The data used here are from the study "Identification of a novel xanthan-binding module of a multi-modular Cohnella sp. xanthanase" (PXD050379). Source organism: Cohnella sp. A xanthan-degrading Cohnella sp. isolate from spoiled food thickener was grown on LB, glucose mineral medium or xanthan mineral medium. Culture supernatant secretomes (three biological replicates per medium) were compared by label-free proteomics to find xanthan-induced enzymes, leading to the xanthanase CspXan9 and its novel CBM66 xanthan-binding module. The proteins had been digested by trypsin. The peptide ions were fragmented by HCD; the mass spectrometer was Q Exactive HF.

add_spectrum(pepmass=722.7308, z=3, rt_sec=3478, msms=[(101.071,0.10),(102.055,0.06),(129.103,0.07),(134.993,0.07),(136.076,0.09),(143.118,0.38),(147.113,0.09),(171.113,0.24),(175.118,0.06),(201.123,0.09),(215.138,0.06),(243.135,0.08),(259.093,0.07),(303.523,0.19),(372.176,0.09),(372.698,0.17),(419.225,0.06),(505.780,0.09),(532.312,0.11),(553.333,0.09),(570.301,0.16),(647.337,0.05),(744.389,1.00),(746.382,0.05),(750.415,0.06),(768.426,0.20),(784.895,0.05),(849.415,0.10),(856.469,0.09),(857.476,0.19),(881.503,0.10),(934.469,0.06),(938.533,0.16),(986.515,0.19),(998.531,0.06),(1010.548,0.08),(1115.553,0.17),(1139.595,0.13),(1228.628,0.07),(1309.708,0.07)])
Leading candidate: AVPKDVLSQLEELPDLNSAK (0.99)
Elemental formula: C95H160N24O33 | Monoisotopic mass: 2165.1580 Da | Intensity explained: 69% | Bonds covered: 10 of 19 | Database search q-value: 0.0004 | Neutral mass: 2165.171 Da | Residues whose order the peaks leave open: A1-V2, P3-Q9, N17-A19
Peaks accounted for:
| m/z | ion |
|---|---|
| 147.113 | y1+ |
| 419.225 | y4+ |
| 532.312 | y5+ |
| 647.337 | y6+ |
| 744.389 | y7+ |
| 372.698 | y7++ |
| 857.476 | y8+ |
| 986.515 | y9+ |
| 1115.553 | y10+ |
| 998.531 | y18++ |
| 171.113 | b2+ |
| 938.533 | b9+ |
| 1309.708 | b12+ |
| 129.103 | y1-H2O+ |
| 201.123 | y2-NH3+ |
| 143.118 | a2+ |
| 215.138 | internal-LE-CO |
| 243.135 | internal-LE |
| 259.093 | internal-EE |
| 372.176 | internal-LEE |
| 553.333 | internal-PKDVL |
| 101.071 | imm. Q |
| 102.055 | imm. E |